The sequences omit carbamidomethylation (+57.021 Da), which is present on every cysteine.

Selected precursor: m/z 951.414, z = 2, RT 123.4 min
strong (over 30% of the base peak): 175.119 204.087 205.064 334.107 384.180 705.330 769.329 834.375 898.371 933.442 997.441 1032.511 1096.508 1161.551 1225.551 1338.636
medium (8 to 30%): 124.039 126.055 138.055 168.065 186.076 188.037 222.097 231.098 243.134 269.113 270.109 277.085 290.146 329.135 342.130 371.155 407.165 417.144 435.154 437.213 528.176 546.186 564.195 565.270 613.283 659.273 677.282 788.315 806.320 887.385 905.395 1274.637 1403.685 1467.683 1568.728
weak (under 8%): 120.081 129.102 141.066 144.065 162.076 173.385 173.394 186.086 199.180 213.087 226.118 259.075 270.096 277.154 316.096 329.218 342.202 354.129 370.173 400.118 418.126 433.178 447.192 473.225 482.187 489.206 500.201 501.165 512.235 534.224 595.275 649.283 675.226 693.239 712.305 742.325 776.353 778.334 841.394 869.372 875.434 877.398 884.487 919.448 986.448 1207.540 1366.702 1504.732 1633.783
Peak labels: 997.44 is y8 | 898.37 is y7 | 1225.55 is y10 | 1096.51 is y9 | 769.33 is y6 | 933.44 is y8-64 | 1032.51 is y9-64 | 1161.55 is y10-64 | 205.06 is b2 | 1338.64 is y11 | 834.38 is y7-64 | 334.11 is b3 | 705.33 is y6-64 | 175.12 is y1 | 546.19 is b5-18 | 1274.64 is y11-64 | 565.27 is y4 | 806.32 is b7 | 277.09 is int. M[+15.9949]E | 435.15 is b4 | 659.27 is b6-18 | 564.20 is b5 | 417.14 is b4-18 | 788.32 is b7-18 | 1467.68 is y12 | 905.40 is b8 | 677.28 is b6 | 437.21 is y3 | 1403.69 is y12-64 | 290.15 is y2 | 270.11 is b3-64 | 887.39 is b8-18 | 1568.73 is y13 | 613.28 is y10^2 | 371.16 is b4-64 | 231.10 is int. ET | 243.13 is int. EL | 213.09 is int. ET-18 | 473.23 is int. ETEL | 841.39 is b8-64 | 986.45 is b9-18 | 712.31 is y5 | 141.07 is b2-64 | 316.10 is b3-18 | 877.40 is a8 | 742.33 is b7-64 | 500.20 is b5-64 | 259.08 is int. M[+15.9949]E-18 | 649.28 is a6 | 1504.73 is y13-64 | 776.35 is y13-17^2 | 433.18 is int. VEGM[+15.9949] | 342.20 is int. LEV | 1207.54 is y10-18 | 120.08 is Imm-F
Match: GM[+15.9949]ETELEVVEGM[+15.9949]QFDR
Reliability: 0.99
Modifications: oxidation on M2 and oxidation on M12 | Intensity explained: 69% | Observed mass: 1900.813 Da | Order not shown by the fragments: G1-M2

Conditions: Sample details: organism: human gut microbiota; material: fecal microbes (stool). Digestion: trypsin. Spectra from Orbitrap Fusion, fragmentation method HCD.